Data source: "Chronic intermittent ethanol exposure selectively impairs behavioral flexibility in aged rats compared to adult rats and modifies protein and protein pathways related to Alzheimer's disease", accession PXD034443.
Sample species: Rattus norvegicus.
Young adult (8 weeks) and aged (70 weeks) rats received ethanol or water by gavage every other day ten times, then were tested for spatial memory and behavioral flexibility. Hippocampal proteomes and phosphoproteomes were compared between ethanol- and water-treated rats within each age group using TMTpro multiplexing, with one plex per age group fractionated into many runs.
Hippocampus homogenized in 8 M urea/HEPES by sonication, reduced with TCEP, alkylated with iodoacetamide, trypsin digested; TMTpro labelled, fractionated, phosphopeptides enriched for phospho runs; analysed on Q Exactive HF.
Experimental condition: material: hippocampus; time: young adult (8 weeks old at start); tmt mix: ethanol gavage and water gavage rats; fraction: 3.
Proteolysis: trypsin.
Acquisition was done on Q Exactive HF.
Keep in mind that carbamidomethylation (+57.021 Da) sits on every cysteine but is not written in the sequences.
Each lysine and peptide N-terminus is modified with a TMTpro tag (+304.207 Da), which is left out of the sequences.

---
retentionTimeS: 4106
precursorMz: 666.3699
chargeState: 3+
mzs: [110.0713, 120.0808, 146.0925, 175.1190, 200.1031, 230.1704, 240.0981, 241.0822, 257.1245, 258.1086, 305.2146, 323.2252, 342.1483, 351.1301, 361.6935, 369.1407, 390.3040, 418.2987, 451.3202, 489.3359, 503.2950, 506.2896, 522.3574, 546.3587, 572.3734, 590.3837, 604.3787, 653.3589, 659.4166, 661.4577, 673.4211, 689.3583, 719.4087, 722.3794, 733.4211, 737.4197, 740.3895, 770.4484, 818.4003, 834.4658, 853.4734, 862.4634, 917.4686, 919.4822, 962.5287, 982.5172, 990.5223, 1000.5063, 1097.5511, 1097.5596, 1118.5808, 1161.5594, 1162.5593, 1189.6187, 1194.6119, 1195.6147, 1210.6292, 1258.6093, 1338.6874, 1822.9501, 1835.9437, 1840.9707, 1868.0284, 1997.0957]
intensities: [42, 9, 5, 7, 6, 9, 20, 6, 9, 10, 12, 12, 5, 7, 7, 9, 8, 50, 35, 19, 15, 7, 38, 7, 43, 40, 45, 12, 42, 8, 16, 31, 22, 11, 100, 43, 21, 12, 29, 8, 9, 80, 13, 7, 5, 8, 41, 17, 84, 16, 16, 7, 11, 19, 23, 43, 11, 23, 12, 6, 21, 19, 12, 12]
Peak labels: b_7 at 1097.5511, imm H at 110.0713, y_3 at 659.4166, y_2 at 522.3574, y_1 at 451.3202, b_4 at 740.3895, y_4-NH3 at 770.4484, b_9 at 1338.6874, b_3 at 653.3589, parent at 1997.0957, whole tag at 305.2146, b_4-H2O at 722.3794, b_8 at 1210.6292, imm F at 120.0808, b_5 at 853.4734, b_6 at 982.5172, b_2 at 506.2896
Match: SNFSLEDIQHAK [almost certain, 99%]
Modified residues: only the fixed ones
Monoisotopic mass: 1996.0875 Da
Intensity explained: 28%
Bond coverage: 10 of 11
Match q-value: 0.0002
Protein match: 3-keto-steroid reductase/17-beta-hydroxysteroid dehydrogenase 7 (Hsd17b7, Q62904)
Order taken from the database: S1-N2
Probable co-eluting peptide: LATM(ox)PPM(ox)VEGEGLASR, 3+, precursor 665.68. Ions: y_1 at 175.1190, b_2 at 489.3359, y_5 at 503.2950, b_3 at 590.3837, y_7 at 689.3583, b_4 at 737.4197, y_8 at 818.4003, y_9 at 917.4686, y_11 at 1161.5594, y_12 at 1258.6093